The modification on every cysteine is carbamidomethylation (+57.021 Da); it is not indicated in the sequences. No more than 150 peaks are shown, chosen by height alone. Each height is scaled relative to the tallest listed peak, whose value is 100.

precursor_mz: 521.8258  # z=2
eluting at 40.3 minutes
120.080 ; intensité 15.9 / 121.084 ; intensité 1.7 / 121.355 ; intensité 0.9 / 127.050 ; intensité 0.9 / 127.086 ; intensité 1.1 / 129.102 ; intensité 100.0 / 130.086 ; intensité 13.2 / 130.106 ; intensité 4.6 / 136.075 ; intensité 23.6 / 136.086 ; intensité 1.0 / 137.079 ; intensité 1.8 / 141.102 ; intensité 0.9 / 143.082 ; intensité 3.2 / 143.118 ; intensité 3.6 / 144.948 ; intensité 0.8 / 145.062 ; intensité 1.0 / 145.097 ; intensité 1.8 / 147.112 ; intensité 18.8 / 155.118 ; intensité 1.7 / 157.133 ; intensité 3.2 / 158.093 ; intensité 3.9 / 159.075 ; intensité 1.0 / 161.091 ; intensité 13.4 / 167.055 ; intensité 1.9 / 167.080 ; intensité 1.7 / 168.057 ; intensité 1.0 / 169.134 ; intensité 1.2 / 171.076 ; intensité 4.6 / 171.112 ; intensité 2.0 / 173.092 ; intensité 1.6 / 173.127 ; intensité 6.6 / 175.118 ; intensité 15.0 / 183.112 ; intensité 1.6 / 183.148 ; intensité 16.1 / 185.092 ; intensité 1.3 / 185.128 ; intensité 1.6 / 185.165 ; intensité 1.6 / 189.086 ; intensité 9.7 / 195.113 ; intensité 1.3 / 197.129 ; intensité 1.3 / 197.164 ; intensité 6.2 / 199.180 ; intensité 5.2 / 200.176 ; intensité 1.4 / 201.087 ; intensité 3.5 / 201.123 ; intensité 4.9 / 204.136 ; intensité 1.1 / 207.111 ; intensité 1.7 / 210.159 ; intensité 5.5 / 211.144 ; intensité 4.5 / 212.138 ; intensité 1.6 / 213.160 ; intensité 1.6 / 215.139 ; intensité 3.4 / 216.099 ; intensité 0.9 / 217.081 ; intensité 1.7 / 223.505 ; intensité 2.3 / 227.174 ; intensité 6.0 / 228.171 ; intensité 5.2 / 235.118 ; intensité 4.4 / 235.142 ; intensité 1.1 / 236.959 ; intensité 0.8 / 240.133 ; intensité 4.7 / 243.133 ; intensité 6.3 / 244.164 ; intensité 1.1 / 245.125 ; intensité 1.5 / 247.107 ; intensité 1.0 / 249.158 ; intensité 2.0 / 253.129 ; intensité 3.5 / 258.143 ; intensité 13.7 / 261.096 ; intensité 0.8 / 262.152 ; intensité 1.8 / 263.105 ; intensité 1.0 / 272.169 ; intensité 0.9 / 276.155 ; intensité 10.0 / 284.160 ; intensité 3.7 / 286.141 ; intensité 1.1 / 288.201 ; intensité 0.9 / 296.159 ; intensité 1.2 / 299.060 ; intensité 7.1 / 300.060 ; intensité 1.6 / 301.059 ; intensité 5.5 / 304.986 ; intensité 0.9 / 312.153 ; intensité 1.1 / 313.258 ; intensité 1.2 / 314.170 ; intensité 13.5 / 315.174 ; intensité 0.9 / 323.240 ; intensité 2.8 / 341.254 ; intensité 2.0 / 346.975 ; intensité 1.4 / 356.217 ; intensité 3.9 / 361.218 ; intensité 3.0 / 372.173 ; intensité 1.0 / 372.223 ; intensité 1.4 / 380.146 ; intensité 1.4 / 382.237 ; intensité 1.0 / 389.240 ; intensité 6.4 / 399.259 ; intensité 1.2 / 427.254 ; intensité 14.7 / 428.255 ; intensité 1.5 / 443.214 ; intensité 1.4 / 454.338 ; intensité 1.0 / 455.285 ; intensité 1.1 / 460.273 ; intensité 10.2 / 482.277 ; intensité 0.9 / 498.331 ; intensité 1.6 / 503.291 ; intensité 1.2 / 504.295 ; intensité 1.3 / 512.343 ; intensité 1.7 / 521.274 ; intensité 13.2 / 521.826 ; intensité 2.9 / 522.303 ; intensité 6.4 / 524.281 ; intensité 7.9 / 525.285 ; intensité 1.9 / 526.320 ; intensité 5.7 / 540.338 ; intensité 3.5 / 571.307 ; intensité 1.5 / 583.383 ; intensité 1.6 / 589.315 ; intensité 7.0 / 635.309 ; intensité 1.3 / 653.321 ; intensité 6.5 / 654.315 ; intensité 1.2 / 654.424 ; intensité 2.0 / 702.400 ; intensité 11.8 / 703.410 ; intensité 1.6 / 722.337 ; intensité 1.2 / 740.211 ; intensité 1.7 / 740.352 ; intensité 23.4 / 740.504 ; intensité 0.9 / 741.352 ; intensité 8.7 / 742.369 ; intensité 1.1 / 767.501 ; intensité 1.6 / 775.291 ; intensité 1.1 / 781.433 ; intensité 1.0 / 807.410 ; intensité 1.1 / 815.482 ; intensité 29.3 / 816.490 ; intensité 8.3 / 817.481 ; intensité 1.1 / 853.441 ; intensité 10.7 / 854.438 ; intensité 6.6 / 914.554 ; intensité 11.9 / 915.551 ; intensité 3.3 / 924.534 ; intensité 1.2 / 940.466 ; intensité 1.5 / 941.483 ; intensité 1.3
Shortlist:
#1 KVLLEAIEK	almost certain
Calculated monoisotopic mass: 1041.6434 Da; Precursor mass error: -6.1 ppm; Bonds covered: 8 of 8; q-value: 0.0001; Order taken from the database: none
Peaks accounted for: 129.10 -> y1-H2O | 130.09 -> y1-NH3 | 130.11 -> y1-H2O M+1 | 147.11 -> y1 | 200.18 -> a2 | 210.16 -> b2-H2O | 211.14 -> b2-NH3 | 228.17 -> b2 | 258.14 -> y2-H2O | 276.16 -> y2 | 296.16 -> internal LEA-H2O | 313.26 -> a3 | 314.17 -> internal LEA | 315.17 -> internal LEA M+1 | 323.24 -> b3-H2O | 341.25 -> b3 | 356.22 -> internal LLE | 389.24 -> y3 | 427.25 -> internal LLEA | 428.26 -> internal LLEA M+1 | 443.21 -> internal EAIE | 454.34 -> b4 | 455.29 -> internal VLLE | 460.27 -> y4 | 521.83 -> p++ | 571.31 -> y5-H2O | 583.38 -> b5 | 589.32 -> y5 | 654.42 -> b6 | 702.40 -> y6 | 703.41 -> y6 M+1 | 767.50 -> b7 | 815.48 -> y7 | 816.49 -> y7 M+1 | 914.55 -> y8 | 915.55 -> y8 M+1

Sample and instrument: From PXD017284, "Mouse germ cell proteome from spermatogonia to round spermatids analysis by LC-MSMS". The sample comes from Mus musculus. The sample: material: male germ cells; fraction: fraction 2. The peptides come from proteins digested with trypsin. Fragment spectra were generated by HCD and measured on Q Exactive HF.